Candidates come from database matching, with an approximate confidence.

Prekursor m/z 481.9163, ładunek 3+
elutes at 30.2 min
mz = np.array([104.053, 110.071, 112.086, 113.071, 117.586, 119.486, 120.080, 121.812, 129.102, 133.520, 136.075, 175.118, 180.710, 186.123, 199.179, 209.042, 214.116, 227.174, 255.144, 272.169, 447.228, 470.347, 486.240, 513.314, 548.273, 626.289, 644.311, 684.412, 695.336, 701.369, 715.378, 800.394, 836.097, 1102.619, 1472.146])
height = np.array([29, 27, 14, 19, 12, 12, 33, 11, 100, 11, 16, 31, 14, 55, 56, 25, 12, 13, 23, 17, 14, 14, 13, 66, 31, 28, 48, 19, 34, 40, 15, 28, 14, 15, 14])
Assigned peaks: 175.118 (y1) | 272.169 (y2) | 513.314 (y5) | 701.369 (y7) | 486.240 (b5) | 644.311 (b7) | 800.394 (b9) | 255.144 (y2-17) | 626.289 (b7-18) | 104.053 (imm(M)) | 112.086 (imm(R-17))
Peptide call: RQSGGASVGMGALPR (0.90)
Modified residues: none
Molecular formula: C58H102N22O19S
Theoretical neutral mass: 1442.7412 Da
Precursor error: -9.8 ppm
Share of listed intensity explained: 37%
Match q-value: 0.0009
Source protein: Glycosyl transferase, family 2 (NITMOv2_3872, A0A0K2GHC9)
Order not fixed by the main ion series: R1-G5, A6-S7, G11-L13

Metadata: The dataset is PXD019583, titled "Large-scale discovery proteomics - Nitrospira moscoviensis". Source organism: Nitrospira moscoviensis. The sample: run type: fraction series; strain: M-1; genome: NZ_CP011801.1; material: cells; medium: NOB mineral salts medium with nitrite; setting: membrane bioreactor, steady state; extract: soluble protein fraction, high pH reversed-phase fractionated; fraction: high pH fraction 6. Enzyme: trypsin. Instrument: Q Exactive.